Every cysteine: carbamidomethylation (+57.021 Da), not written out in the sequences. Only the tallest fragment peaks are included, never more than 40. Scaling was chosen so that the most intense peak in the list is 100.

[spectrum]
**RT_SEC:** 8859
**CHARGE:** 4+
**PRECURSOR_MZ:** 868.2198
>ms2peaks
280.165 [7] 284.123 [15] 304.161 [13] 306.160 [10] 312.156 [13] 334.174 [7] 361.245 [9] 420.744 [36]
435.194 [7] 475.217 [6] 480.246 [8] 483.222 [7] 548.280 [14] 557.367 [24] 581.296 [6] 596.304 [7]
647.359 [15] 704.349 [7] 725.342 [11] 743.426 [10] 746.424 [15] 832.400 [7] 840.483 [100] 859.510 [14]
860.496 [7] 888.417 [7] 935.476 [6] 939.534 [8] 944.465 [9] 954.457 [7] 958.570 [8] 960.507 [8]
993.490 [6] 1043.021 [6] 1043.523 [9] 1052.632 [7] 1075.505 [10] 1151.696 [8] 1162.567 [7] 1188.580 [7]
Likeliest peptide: GIYPVDGNLEVDGETLPAEHLVVLVPGEPVTIK
Probability: 0.90
Modifications: none
Calculated mass: 3468.8392 Da
Backbone bonds with an ion: 8 of 32
Observed mass: 3468.850 Da
Fragment assignments: 361.25 y3; 557.37 y5; 743.43 y7; 840.48 y8; 420.74 y8++; 939.53 y9; 1052.63 y10; 1151.70 y11; 334.17 b3; 284.12 int. PGE; 312.16 int. PVD; 435.19 int. PAEH; 475.22 int. YPVD; 480.25 int. PGEPV; 548.28 int. PAEHL; 596.30 int. PVDGNL

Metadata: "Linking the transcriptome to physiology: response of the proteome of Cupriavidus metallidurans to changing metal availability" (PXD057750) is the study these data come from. The sample is from Cupriavidus metallidurans CH34. The protease used was trypsin. Which instrument and fragmentation? Orbitrap Exploris 480 and HCD.